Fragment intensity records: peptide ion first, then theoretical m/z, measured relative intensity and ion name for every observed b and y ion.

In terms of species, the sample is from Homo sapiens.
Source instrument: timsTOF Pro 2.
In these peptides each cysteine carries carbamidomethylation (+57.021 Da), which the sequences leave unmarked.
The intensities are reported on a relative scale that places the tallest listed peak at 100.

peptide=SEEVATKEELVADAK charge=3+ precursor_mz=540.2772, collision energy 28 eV
217.082	36	b2
218.150	34	y2
308.687	16	y6(2+)
333.177	28	y3
346.124	11	b3
373.208	3	y7(2+)
404.214	29	y4
437.711	22	b8(2+)
445.193	13	b4
501.777	33	y9(2+)
502.233	17	b9(2+)
503.282	22	y5
516.230	19	b5
552.301	25	y10(2+)
558.775	23	b10(2+)
587.819	78	y11(2+)
608.309	23	b11(2+)
616.366	29	y6
617.278	11	b6
637.354	70	y12(2+)
701.875	100	y13(2+)
745.409	8	y7
766.396	15	y14(2+)
874.415	7	b8
874.452	25	y8
1002.547	10	y9
1003.458	9	b9
1103.594	12	y10
1116.542	12	b10
1174.631	14	y11

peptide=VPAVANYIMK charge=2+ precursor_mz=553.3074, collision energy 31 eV
268.166	63	b3
278.153	63	y2
438.271	37	b5
554.301	68	y4
668.344	15	y5
715.377	27	b7
739.381	67	y6
838.449	100	y7
909.486	28	y8
959.502	28	b9
1006.539	54	y9

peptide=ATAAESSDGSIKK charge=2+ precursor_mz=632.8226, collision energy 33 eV
315.166	100	b4
647.372	59	y6
821.436	68	y8
950.479	58	y9
1021.516	31	y10
1092.553	64	y11

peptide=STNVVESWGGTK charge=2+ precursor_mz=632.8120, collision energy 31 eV
303.130	26	b3
305.182	22	y3
402.198	41	b4
501.267	59	b5
548.283	33	y5
630.309	25	b6
635.315	32	y6
764.357	54	y7
863.426	100	y8
962.494	22	y9
1076.537	55	y10

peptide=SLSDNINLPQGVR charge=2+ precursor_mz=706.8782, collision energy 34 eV
201.123	1	b2
274.187	2	y2
288.155	2	b3
331.209	7	y3
403.182	4	b4
459.267	6	y4
517.225	12	b5
556.320	82	y5
630.309	22	b6
669.404	23	y6
744.352	12	b7
783.447	100	y7
857.436	21	b8
896.531	19	y8
954.489	1	b9
1010.574	14	y9
1082.548	2	b10
1125.601	7	y10
1139.569	1	b11
1212.633	12	y11
1238.638	1	b12
1325.717	1	y12

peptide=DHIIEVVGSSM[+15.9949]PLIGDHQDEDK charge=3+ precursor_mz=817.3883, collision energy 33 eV
366.177	37	b3
479.261	41	b4
633.802	100	y11(2+)
634.268	84	y5
641.311	61	b12(2+)
707.372	50	b6
794.351	61	y14(2+)
822.862	28	y15(2+)
863.462	60	b8
921.931	62	y17(2+)
972.978	64	b18(2+)
986.452	70	y18(2+)
1099.536	58	y20(2+)
1152.526	36	b21(2+)
1184.562	45	b11
1644.717	24	y15

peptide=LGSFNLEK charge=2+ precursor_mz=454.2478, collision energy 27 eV
258.145	13	b3
389.239	4	y3
503.282	31	y4
519.256	22	b5
632.340	17	b6
650.351	24	y5
737.383	51	y6
761.383	10	b7
794.404	100	y7

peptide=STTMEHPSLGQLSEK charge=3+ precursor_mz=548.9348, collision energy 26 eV
363.187	70	y3
421.175	24	b4
476.271	56	y4
479.764	100	y9(2+)
548.293	65	y10(2+)
604.330	95	y5
612.815	61	y11(2+)
661.352	34	y6
678.335	90	y12(2+)
728.859	91	y13(2+)
779.383	62	y14(2+)
861.468	44	y8
958.520	41	y9
1095.579	54	y10
1169.526	11	b11

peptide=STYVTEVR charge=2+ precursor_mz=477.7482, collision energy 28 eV
274.187	13	y2
352.150	24	b3
403.230	29	y3
451.219	9	b4
504.278	100	y4
552.266	12	b5
603.346	70	y5
766.409	66	y6
867.457	11	y7

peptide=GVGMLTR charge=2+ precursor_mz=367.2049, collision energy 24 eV
276.167	93	y2
345.159	37	b4
389.251	67	y3
458.243	100	b5
520.291	33	y4
577.313	78	y5

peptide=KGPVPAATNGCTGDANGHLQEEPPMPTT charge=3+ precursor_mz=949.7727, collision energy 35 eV
318.166	84	y3
449.206	67	y4
643.312	76	y6
853.389	12	b18(2+)
1103.003	80	b22(2+)
1364.626	100	b27(2+)

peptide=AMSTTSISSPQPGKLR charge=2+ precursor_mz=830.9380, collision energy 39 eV
492.212	62	b5
570.372	48	y5
579.244	47	b6
692.328	64	b7
795.484	51	y7
882.516	100	y8
963.445	27	b10
969.548	56	y9
1082.632	51	y10
1091.504	67	b11
1169.664	32	y11
1371.759	34	y13
1458.791	60	y14